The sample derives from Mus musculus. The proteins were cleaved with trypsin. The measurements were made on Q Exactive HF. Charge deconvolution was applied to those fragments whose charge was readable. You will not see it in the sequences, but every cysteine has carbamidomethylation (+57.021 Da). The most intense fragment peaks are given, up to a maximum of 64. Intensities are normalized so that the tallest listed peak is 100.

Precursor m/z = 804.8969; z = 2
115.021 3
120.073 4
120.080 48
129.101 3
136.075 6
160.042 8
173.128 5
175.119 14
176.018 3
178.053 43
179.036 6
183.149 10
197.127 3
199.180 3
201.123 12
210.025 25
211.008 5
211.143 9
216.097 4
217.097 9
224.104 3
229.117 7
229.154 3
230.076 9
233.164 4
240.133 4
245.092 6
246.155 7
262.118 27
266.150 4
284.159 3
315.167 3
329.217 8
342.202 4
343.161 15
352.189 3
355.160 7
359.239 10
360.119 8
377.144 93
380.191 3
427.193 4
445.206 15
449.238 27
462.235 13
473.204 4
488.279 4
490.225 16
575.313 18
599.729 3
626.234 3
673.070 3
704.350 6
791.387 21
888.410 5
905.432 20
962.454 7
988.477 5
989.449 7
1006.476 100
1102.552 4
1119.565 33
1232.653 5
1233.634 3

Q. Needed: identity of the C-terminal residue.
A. R, arginine.

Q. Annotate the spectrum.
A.
y1: 175.119
y2: 246.155
y3: 359.239
y4: 488.279
y5: 575.313
y7: 791.387
y9: 1006.476
y10: 1119.565
y11: 1232.653
b2: 262.118
b3: 377.144
b4: 490.225
b8: 905.432
y9-NH3: 989.449
b2-NH3: 245.092
b3-NH3: 360.119
b4-NH3: 473.204
b8-NH3: 888.410
a4: 462.235
int(DL-CO): 201.123
int(TN): 216.097
int(DL): 229.117
int(ND): 230.076
int(DLI): 342.202
int(NDL): 343.161
imm(F): 120.080

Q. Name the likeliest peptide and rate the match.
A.
#1 FNDLITNSESEIAR (prob. 99%)

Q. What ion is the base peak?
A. Ion y9 is the peak at m/z 1006.476: the last 9 residues (TNSESEIAR), charge 1+.

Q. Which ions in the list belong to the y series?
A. y1, y2, y3, y4, y5, y7, y9, y10 and y11.

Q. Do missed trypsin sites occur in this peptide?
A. No missed sites.